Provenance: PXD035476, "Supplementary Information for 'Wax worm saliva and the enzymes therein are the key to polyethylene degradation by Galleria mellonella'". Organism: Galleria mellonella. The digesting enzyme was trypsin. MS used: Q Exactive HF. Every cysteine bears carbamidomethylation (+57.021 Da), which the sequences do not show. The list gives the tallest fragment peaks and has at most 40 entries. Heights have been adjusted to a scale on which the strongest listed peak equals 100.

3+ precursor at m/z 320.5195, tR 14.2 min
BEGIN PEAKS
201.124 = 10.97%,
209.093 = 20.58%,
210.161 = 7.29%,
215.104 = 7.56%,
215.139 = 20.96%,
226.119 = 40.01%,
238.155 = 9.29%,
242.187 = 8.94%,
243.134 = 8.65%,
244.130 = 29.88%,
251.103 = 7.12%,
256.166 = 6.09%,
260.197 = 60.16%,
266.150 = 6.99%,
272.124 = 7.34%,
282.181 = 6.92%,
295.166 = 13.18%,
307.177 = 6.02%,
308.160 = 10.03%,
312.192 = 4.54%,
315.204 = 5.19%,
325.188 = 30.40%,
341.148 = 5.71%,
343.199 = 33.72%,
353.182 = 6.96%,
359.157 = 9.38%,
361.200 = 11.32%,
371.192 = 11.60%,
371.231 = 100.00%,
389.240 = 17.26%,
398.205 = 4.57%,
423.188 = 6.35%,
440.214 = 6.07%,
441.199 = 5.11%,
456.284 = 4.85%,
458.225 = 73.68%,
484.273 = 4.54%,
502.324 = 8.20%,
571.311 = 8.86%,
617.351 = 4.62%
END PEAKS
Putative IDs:
1) DKVDLELK | confident, 99%
Mods: none | Formula: C42H74N10O15 | Calculated mass: 958.5335 Da | From protein: Apolipophorin isoform X1 (LOC113521068, A0A6J1X726) | Protein positions: 1285-1292 | Taxon: Galleria mellonella | Measured neutral mass: 958.537 Da
Identified fragments:
  215.104 int. VD
  215.139 int. LE-28
  226.119 b2-18
  242.187 y2-18
  243.134 int. LE
  244.130 b2
  260.197 y2
  315.204 a3
  325.188 b3-18
  343.199 b3
  371.231 y3-18
  389.240 y3
  440.214 b4-18
  441.199 b4-17
  456.284 int. KVDL
  458.225 b4
  502.324 y4
  571.311 b5
  617.351 y5